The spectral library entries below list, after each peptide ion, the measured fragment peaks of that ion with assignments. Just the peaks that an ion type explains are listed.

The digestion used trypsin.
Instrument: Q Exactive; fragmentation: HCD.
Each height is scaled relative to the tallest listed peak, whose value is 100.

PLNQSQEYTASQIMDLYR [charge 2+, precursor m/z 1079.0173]
175.1190 28 y1
183.1494 52 a2
211.1444 39 b2
216.0981 6 internal QS
243.1093 29 internal NQ
325.1874 68 b3
330.1417 9 internal NQS
338.1822 24 y2
436.2212 11 b4-NH3
451.2672 50 y3
453.2463 51 b4
522.2668 10 b5-H2O
523.2535 13 b5-NH3
540.2795 23 b5
566.2939 32 y4
650.3295 11 b6-H2O
651.3171 11 b6-NH3
668.3377 16 b6
697.3349 49 y5
779.3685 6 b7-H2O
780.3547 18 b7-NH3
797.3790 29 b7
810.4174 34 y6
921.4437 7 y7-NH3
932.4451 6 a8
938.4797 22 y7
943.4188 11 b8-NH3
960.4449 13 b8
1025.5095 72 y8
1044.4689 7 b9-NH3
1061.4973 15 b9
1070.0197 12 precursor-H2O 2+
1070.5074 46 precursor-NH3 2+
1096.5457 74 y9
1115.5111 7 b10-NH3
1132.5190 6 b10
1197.5967 100 y10
1360.6594 95 y11
1471.6974 10 y12-H2O
1489.7036 67 y12
1600.7444 12 y13-NH3
1617.7640 46 y13
1687.7736 7 y14-NH3
1704.7966 72 y14
1832.8624 17 y15
1946.8837 12 y16
Reliability: very strong